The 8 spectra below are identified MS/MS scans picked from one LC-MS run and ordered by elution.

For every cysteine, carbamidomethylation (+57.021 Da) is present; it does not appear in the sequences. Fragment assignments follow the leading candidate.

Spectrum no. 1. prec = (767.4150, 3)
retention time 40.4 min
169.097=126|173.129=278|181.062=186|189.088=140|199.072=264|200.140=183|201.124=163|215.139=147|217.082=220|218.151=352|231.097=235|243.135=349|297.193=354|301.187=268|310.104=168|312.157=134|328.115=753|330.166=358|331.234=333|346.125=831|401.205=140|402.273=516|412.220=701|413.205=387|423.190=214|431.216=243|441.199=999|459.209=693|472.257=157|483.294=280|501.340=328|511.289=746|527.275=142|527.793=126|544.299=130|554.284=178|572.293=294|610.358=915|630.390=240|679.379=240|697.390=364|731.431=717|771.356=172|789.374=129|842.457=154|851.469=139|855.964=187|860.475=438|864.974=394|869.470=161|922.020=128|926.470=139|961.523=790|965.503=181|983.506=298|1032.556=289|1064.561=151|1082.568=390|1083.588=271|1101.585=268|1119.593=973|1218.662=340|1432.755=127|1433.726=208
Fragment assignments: y2 +AK (218.151), y3 +L (331.234), y4 +A (402.273), y5 +V (501.340), y6 +E (630.390), y7 +T (731.431), y8 +E (860.475), y9 +T (961.523), y10 +A (1032.556), y11 +S (1119.593), y12 +V (1218.662), y14 +DV (1432.755), y17^2 +PAK (864.974), b2 +ES (217.082), b3 +E (346.125), b4 +L (459.209), b5 +I (572.293), b9 (983.506), b10 +V (1082.568), y2-H2O (200.140), y2-NH3 (201.124), y8-H2O (842.457), y9-H2O^2 (472.257), y11-H2O (1101.585), y17-H2O^2 (855.964), b2-H2O (199.072), b3-H2O (328.115), b4-H2O (441.199), b5-H2O (554.284), b9-H2O (965.503), b10-H2O (1064.561), a2 (189.088), a4 (431.216), a5 (544.299), internal PA (169.097), internal EL-CO (215.139), internal TE (231.097), internal EL (243.135), internal PAK (297.193), internal SEL-H2O (312.157), internal SEL (330.166), internal DVVS (401.205), internal PAKD (412.220), internal PAKDV (511.289), internal PAKDVV (610.358)
ID: ESELIPAKDVVSATETEVALAK
Posterior probability: 0.99
Competing matches: none close
Mods: none
Precursor mass error: +3.2 ppm
Explained intensity: 81%
Bonds covered: 17 of 21
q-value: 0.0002
Precursor neutral mass: 2299.223 Da

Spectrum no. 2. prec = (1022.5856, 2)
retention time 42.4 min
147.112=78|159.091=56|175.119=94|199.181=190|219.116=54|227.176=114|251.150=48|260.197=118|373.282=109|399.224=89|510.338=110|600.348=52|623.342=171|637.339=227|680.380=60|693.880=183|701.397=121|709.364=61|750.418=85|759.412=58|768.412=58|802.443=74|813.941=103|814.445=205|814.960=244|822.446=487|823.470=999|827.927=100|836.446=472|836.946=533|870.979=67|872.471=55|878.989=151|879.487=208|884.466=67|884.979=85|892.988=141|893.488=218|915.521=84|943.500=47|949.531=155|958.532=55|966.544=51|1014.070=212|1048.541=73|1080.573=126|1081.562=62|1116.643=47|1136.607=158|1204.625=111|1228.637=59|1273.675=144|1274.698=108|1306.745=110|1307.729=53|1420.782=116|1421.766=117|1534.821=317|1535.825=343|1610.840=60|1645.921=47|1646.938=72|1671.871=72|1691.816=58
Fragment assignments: y1 +K (147.112), y2 +L (260.197), y3 +I (373.282), y4 +H (510.338), y14 (1645.921), y14^2 (823.470), b2 +IL (227.176), b4 +GD (399.224), b10 (1080.573), b12 +LL (1306.745), b13 +N (1420.782), b14 +N (1534.821), b15 +H (1671.871), b15^2 (836.446), b16^2 +I (892.988), b17^2 +L (949.531), y14-NH3^2 (814.960), y15-NH3^2 (872.471), b14-NH3^2 (759.412), b15-NH3^2 (827.927), b16-NH3^2 (884.466), a2 (199.181), prec-NH3^2 (1014.070), internal HI (251.150), b15^2 M+1 (836.946), b16^2 M+1 (893.488), b14 M+1 (1535.825), y14 M+1 (1646.938)
ID: ILGDPEALRDLLNNHILK
Posterior probability: 0.99
Competing matches: none close
Mods: none
Precursor mass error: +4.4 ppm
Explained intensity: 58%
Bonds covered: 9 of 17
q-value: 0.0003
Precursor neutral mass: 2043.157 Da

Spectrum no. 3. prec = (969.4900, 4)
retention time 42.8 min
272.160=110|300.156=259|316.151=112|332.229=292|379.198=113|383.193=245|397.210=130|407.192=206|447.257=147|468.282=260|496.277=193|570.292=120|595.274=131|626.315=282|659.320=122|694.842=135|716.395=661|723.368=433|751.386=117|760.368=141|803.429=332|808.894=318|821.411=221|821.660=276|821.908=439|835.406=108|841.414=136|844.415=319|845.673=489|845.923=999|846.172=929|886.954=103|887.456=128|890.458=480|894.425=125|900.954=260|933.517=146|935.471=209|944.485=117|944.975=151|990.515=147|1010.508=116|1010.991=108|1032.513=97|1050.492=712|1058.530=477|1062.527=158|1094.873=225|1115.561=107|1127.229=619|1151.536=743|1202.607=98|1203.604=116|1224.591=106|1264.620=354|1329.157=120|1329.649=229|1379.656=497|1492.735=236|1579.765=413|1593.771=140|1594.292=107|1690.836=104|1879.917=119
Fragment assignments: y3 +GKK (332.229), y4 +D (447.257), y7 +PTA (716.395), y8 +S (803.429), y9 +S (890.458), y10 +C (1050.492), y11 +T (1151.536), y12 +L (1264.620), y13 +D (1379.656), y14 +L (1492.735), y15 +S (1579.765), y26^2 (1329.157), y31^3 (1062.527), y32^3 +P (1094.873), y33^3 +P (1127.229), b3 +EGI (300.156), b4 +P (397.210), b5 +V (496.277), b4-H2O (379.198), b20-NH3^2 (990.515), a3 (272.160), a5 (468.282), internal SLD (316.151), internal LGPD (383.193), internal PPPD (407.192), internal PTADGK (570.292), internal PPPDTS (595.274), internal PPDTSK (626.315), y26^2 M+1 (1329.649)
ID: EGIPVPPPDTSKPLGPDDAIDALSLDLTCSSPTADGKK
Posterior probability: 0.90
Competing matches: none close
Mods: only the fixed ones
Precursor mass error: +3.0 ppm
Explained intensity: 51%
Bonds covered: 17 of 37
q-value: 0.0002
Precursor neutral mass: 3873.931 Da

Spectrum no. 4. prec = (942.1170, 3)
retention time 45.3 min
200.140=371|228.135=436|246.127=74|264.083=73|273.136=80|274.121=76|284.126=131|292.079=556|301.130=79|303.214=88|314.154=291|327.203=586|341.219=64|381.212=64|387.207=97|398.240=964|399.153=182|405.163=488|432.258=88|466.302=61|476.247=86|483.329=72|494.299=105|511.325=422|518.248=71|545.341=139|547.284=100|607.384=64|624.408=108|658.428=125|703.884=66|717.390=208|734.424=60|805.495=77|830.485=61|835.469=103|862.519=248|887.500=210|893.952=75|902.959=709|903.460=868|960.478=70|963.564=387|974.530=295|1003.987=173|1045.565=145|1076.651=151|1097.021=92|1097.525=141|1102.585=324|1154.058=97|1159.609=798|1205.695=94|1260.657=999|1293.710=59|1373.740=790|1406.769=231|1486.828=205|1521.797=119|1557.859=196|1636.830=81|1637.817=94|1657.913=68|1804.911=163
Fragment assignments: y2 +RK (303.214), y3 +E (432.258), y4 +I (545.341), y5 +I (658.428), y6 +F (805.495), y7 +G (862.519), y8 +T (963.564), y9 +I (1076.651), y10 +E (1205.695), y13 +GGS (1406.769), y13^2 (703.884), y14 +D (1521.797), y15 +D (1636.830), y17 +PA (1804.911), y17^2 (902.959), y18^2 +D (960.478), y19^2 +S (1003.987), y20^2 +W (1097.021), y21^2 +N (1154.058), b2 +MC (292.079), b3 +L (405.163), b4 +L (518.248), y17-H2O^2 (893.952), a2 (264.083), internal DPA (284.126), internal LLN (341.219), internal CLL (387.207), internal DPAD (399.153), y17^2 M+1 (903.460), y20^2 M+1 (1097.525)
ID: MCLLNWSDPADDGGSEITGFIIERK
Posterior probability: 0.99
Competing matches: none close
Mods: only the fixed ones
Precursor mass error: +3.0 ppm
Explained intensity: 41%
Bonds covered: 19 of 24
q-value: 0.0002
Precursor neutral mass: 2823.329 Da

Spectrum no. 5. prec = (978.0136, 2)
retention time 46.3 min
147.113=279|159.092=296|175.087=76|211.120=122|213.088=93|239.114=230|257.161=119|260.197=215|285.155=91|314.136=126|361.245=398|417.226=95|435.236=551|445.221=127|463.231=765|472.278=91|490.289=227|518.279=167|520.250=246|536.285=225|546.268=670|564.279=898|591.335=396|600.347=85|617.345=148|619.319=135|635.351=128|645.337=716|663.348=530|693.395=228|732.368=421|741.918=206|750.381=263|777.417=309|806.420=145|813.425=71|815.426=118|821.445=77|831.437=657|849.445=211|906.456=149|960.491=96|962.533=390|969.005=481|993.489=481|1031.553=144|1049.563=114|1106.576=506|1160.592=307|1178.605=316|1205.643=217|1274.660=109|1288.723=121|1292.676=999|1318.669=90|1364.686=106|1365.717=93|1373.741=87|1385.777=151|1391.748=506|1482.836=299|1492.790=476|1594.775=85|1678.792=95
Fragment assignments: y1 +K (147.113), y2 +L (260.197), y3 +T (361.245), y4 +E (490.289), y5 +T (591.335), y6 +W (777.417), y7 +E (906.456), y8 +S (993.489), y9 +L (1106.576), y10 +V (1205.643), y11 +S (1292.676), y12 +V (1391.748), y13 +T (1492.790), y14^2 +H (815.426), b4 (463.231), b5 +T (564.279), b6 +V (663.348), b7 +S (750.381), b8 +V (849.445), b9 +L (962.533), b10 +S (1049.563), b11 +E (1178.605), b12 +W (1364.686), b14 +TE (1594.775), y4-H2O (472.278), y11-H2O (1274.660), y12-H2O (1373.741), y14-H2O^2 (806.420), b4-H2O (445.221), b5-H2O (546.268), b6-H2O (645.337), b7-H2O (732.368), b8-H2O (831.437), b10-H2O (1031.553), b11-H2O (1160.592), b15-NH3 (1678.792), a4 (435.236), a5 (536.285), a6 (635.351), prec-H2O^2 (969.005), internal TH-CO (211.120), internal TH (239.114), imm W (159.092)
ID: [Gln->pyro-Glu]-QITHTVSVLSEWTETLK
Posterior probability: 0.99
Competing matches: none close
Mods: cyclisation to pyroglutamate on the N-terminus
Precursor mass error: +4.0 ppm
Explained intensity: 84%
Bonds covered: 14 of 16
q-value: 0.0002
Precursor neutral mass: 1954.013 Da

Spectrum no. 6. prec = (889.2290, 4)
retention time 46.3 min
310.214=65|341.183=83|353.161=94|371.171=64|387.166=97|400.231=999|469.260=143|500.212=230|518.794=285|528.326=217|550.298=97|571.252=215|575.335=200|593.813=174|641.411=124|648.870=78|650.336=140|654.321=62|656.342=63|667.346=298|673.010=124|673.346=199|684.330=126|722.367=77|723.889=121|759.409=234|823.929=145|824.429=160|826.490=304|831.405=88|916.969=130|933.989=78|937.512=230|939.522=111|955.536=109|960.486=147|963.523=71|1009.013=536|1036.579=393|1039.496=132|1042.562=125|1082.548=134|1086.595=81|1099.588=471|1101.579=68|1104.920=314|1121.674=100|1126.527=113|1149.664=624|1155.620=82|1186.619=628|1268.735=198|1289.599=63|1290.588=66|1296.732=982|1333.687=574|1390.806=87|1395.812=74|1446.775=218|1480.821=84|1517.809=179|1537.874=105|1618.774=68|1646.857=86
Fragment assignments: y4 (400.231), y5 +K (528.326), y6 +L (641.411), y8 +GQ (826.490), y9 +E (955.536), y10 +S (1042.562), y11 +G (1099.588), y11^2 (550.298), y12 +S (1186.619), y12^2 (593.813), y13 +F (1333.687), y13^2 (667.346), y14 +L (1446.775), y14^2 (723.889), y15 +A (1517.809), y15^2 (759.409), y16 +E (1646.857), y16^2 (823.929), y17^2 +W (916.969), y18^2 +S (960.486), y19^2 +P (1009.013), y19^3 (673.010), y20^2 +F (1082.548), y30^3 (1104.920), b13 (1390.806), b14 +F (1537.874), internal VPI (310.214), internal PSW-H2O (353.161), internal PSW (371.171), internal WEA (387.166), internal PSWE (500.212), internal PSWEA (571.252), y19^3 M+1 (673.346), y16^2 M+1 (824.429)
ID: AAVPIVNLRDEVLFPSWEALFSGSEGQLKPGAR
Posterior probability: 0.99
Competing matches: none close
Mods: none
Precursor mass error: +3.9 ppm
Explained intensity: 61%
Bonds covered: 17 of 32
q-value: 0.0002
Precursor neutral mass: 3552.887 Da

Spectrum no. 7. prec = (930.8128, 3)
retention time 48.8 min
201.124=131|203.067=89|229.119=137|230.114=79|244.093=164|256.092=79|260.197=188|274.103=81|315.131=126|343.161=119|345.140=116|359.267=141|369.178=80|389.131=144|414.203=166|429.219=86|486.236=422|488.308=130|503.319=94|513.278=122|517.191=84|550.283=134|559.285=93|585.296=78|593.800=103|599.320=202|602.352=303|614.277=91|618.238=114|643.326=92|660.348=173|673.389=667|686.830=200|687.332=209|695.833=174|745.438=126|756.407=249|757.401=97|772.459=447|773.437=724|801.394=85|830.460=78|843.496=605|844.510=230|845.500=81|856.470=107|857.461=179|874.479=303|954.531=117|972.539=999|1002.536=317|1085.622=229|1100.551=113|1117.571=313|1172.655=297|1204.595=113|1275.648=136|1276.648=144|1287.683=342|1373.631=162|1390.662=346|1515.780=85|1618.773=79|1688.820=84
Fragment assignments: y2 +LK (260.197), y3 +V (359.267), y4 +E (488.308), y5 +N (602.352), y6 +A (673.389), y7 +V (772.459), y8 +A (843.496), y9 +E (972.539), y10 +I (1085.622), y11 +S (1172.655), y12 +D (1287.683), y14 +DL (1515.780), b4 (513.278), b5 +F (660.348), b6 +L (773.437), b7 +T (874.479), b8 +Q (1002.536), b9 +D (1117.571), b9^2 (559.285), b10 +S (1204.595), b12 +AD (1390.662), b12^2 (695.833), b14 +LD (1618.773), y9-H2O (954.531), b5-NH3 (643.326), b6-NH3 (756.407), b7-H2O (856.470), b7-NH3 (857.461), b9-H2O^2 (550.283), b10-H2O^2 (593.800), b12-NH3 (1373.631), b12-H2O^2 (686.830), a6 (745.438), internal SI (201.124), internal DS (203.067), internal DL (229.119), internal TQ (230.114), internal QD (244.093), internal DSA-H2O (256.092), internal DSA (274.103), internal ANE (315.131), internal NEV (343.161), internal TQD (345.140), internal DSAD (389.131), b12-H2O^2 M+1 (687.332)
ID: QIRDFLTQDSADLDSIEAVANEVLK
Posterior probability: 0.99
Competing matches: none close
Mods: none
Precursor mass error: +3.0 ppm
Explained intensity: 80%
Bonds covered: 20 of 24
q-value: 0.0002
Precursor neutral mass: 2789.417 Da

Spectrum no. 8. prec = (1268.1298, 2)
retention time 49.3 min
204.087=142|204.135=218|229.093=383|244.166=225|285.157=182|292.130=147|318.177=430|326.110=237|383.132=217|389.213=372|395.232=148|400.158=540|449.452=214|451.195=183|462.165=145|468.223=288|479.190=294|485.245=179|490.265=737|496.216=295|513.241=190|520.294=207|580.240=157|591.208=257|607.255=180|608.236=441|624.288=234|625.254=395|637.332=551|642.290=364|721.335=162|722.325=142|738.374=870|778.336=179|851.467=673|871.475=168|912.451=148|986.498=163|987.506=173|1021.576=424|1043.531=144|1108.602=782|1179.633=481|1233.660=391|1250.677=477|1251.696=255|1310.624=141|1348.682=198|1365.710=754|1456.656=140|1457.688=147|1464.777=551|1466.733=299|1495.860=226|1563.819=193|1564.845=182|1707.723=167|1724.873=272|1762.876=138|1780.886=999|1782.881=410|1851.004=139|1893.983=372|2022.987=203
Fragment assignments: y2 +GK (204.135), y3 +N (318.177), y4 +A (389.213), y5 +T (490.265), y6 +F (637.332), y7 +T (738.374), y8 +L (851.467), y10 +GL (1021.576), y11 +S (1108.602), y12 +A (1179.633), y13 +A (1250.677), y14 +D (1365.710), y15 +V (1464.777), y16 +V (1563.819), y18 +GC (1780.886), y19 +I (1893.983), y20 +E (2022.987), b2 +NN (229.093), b4 +NG (400.158), b5 +L (513.241), b6 +E (642.290), y13-NH3 (1233.660), y14-NH3 (1348.682), y18-H2O (1762.876), b3-NH3 (326.110), b4-NH3 (383.132), b5-NH3 (496.216), b6-NH3 (625.254), a5 (485.245), internal NGL (285.157)
ID: NNNGLEIGCVVDAASGLLTFTANGK
Posterior probability: 0.99
Competing matches: none close
Mods: only the fixed ones
Precursor mass error: +0.6 ppm
Explained intensity: 65%
Bonds covered: 19 of 24
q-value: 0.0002
Precursor neutral mass: 2534.245 Da

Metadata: Source species: Sus scrofa domesticus. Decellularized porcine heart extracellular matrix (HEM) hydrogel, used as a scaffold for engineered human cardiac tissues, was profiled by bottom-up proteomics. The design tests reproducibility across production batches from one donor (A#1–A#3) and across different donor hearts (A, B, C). Recorded for this sample: material: decellularized heart extracellular matrix hydrogel. The peptides come from proteins digested with trypsin. Instrument used: Q Exactive HF. Fragmentation used: HCD.